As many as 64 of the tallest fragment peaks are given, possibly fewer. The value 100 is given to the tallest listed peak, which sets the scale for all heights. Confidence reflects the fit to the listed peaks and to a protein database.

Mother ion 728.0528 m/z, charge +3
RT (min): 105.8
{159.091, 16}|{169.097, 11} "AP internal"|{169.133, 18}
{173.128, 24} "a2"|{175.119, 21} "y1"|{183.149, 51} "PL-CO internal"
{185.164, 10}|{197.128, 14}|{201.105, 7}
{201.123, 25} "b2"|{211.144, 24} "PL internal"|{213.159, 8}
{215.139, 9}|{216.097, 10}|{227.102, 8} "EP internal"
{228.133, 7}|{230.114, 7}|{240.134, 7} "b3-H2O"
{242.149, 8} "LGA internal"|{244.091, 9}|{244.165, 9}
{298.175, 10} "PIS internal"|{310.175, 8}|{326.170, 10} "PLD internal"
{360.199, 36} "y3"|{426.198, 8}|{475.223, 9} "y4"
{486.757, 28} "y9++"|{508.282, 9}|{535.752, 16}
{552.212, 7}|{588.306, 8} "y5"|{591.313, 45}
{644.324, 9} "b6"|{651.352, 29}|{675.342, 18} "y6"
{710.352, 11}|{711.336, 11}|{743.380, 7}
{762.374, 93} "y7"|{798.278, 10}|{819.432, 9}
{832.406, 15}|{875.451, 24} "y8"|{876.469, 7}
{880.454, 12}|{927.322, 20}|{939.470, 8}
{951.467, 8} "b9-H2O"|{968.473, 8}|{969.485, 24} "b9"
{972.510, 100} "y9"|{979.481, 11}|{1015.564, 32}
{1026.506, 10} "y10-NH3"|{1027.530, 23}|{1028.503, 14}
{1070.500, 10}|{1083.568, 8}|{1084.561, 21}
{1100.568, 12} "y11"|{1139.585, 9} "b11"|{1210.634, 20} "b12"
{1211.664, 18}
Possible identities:
* LSGEKEPLDLGAPISSLDGQR [0.99]
PTMs: none
Monoisotopic mass: 2181.1277 Da
Observed mass: 2181.137 Da
Residues whose order the peaks leave open: L1-S2, G3-E6, P7-D9, G19-Q20

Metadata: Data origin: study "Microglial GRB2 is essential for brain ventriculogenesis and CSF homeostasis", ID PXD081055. The sample derives from Mus musculus. For digestion, trypsin was used. These are HCD spectra acquired on Q Exactive Plus.